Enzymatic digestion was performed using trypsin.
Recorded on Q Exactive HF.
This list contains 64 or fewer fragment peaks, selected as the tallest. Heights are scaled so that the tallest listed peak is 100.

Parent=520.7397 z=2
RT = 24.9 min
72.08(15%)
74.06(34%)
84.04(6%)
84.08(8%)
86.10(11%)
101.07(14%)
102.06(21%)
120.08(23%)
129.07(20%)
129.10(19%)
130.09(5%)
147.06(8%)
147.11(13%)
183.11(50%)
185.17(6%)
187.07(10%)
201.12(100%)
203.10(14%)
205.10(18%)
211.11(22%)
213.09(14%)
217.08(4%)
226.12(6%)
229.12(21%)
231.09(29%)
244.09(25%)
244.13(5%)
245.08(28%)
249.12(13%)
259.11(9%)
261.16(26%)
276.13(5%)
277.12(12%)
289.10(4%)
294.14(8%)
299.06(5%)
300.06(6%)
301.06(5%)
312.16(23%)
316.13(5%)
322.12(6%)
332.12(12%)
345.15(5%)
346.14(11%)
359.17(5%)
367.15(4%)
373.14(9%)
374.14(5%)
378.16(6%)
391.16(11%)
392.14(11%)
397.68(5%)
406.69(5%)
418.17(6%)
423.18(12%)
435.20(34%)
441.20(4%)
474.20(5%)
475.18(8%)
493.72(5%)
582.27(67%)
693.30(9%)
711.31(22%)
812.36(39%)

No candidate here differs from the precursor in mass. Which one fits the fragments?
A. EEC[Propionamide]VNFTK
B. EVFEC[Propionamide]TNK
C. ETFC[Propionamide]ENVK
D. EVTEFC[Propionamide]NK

Answer D: EVTEFC[Propionamide]NK. Number of matched b and y ions: 1 for A, 5 for B, 3 for C and 8 for D.

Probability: 0.99
Fragment annotation: 72.08 is immonium V, 74.06 is immonium T, 84.04 is immonium E-H2O, 84.08 is immonium K-NH3, 102.06 is a1, 120.08 is immonium F, 129.10 is y1-H2O, 130.09 is y1-NH3, 147.11 is y1, 201.12 is a2, 211.11 is b2-H2O, 229.12 is b2, 244.13 is y2-NH3, 249.12 is EF-CO internal, 259.11 is EF-H2O internal, 261.16 is y2, 277.12 is EF internal, 289.10 is C[Propionamide]N internal, 312.16 is b3-H2O, 322.12 is FC[Propionamide] internal, 378.16 is TEF internal, 397.68 is y6-H2O++, 406.69 is y6++, 435.20 is y3, 441.20 is b4-H2O, 582.27 is y4, 693.30 is y5-H2O, 711.31 is y5, 812.36 is y6